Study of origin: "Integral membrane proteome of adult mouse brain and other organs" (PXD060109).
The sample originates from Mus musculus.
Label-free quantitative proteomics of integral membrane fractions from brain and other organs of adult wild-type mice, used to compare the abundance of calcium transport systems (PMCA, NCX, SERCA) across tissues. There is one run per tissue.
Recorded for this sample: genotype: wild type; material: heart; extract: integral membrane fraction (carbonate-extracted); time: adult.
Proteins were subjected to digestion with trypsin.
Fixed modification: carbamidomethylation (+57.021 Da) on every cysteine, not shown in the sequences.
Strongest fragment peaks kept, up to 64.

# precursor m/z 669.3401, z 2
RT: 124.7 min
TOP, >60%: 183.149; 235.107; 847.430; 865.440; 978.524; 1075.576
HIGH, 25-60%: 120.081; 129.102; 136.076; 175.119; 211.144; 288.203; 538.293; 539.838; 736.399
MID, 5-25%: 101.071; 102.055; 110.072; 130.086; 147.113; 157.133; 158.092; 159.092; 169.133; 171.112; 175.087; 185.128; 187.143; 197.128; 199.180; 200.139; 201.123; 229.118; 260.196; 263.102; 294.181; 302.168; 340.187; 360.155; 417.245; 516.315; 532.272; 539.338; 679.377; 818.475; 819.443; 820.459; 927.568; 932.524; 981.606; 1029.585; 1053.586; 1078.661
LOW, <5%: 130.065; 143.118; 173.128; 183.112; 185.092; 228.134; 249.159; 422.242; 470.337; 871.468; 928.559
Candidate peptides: {"DFPLT[Formyl]GYVELR": "90%"}
Modified residues: formylation on T5
Formula: C62H92N14O19
Precursor error: -0.5 ppm
Matched intensity: 68%
From protein: NADH dehydrogenase [ubiquinone] iron-sulfur protein 3, mitochondrial (Ndufs3, Q9DCT2)
Residues: 200-210
Assignments: y1 175.119, y2 288.203, y3 417.245, y4 516.315, y5 679.377, y6 736.399, y7 865.440, y8 978.524, y9 1075.576, y9 2+ 538.293, b2 263.102, b3 360.155, y1-NH3 158.092, y7-H2O 847.430, a2 235.107, int(PL-CO) 183.149, int(VE-CO) 201.123, int(PL) 211.144, int(VE) 229.118, int(PLT[Formyl]) 340.187, Imm-E 102.055, Imm-F 120.081, Imm-Y 136.076